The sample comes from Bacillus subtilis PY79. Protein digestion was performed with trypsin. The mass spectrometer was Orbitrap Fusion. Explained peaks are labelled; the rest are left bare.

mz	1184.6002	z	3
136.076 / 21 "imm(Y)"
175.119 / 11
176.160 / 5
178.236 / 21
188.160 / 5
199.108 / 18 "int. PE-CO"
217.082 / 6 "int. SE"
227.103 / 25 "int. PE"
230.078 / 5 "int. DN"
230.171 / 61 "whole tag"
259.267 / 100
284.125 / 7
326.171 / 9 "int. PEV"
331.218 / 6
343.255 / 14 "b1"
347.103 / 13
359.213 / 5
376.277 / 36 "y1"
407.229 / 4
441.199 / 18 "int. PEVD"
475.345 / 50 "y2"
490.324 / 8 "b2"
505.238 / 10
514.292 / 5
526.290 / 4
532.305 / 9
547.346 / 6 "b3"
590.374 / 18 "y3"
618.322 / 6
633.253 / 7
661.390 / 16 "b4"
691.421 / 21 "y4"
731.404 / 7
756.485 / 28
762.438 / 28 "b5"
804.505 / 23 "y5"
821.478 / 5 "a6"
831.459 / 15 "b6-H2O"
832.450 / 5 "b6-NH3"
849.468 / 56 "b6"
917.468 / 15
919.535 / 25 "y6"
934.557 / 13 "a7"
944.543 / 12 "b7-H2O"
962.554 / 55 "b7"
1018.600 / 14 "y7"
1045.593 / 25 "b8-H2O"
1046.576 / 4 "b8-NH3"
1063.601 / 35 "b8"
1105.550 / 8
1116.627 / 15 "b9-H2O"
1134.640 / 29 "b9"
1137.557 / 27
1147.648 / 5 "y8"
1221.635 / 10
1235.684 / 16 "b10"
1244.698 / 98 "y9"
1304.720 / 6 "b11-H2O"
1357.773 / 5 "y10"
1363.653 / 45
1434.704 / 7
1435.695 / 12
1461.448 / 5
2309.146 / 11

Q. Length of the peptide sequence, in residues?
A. 28 residues long.

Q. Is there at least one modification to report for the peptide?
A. Yes; a TMT 6/10/11-plex tag on the N-terminus and a TMT 6/10/11-plex tag on K28.

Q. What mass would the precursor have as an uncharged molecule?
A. 3550.779 Da, the result of (m/z minus 1.00728) times 3.

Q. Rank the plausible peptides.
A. [TMT6plex]-LFGNTSITATSETDNYSYIPEVDLTDVK[TMT6plex] - 90%

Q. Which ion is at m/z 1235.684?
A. The annotation at m/z 1235.684 is b10, which stands for the first 10 residues (LFGNTSITAT), charge 1+.

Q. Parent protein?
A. Phosphoserine aminotransferase (serC, P80862), residues 112 to 139.

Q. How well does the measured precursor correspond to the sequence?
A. Referenced to the computed m/z of 1184.6064, the error is -5.2 ppm.

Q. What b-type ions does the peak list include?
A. b1, b2, b3, b4, b5, b6, b7, b8, b9 and b10.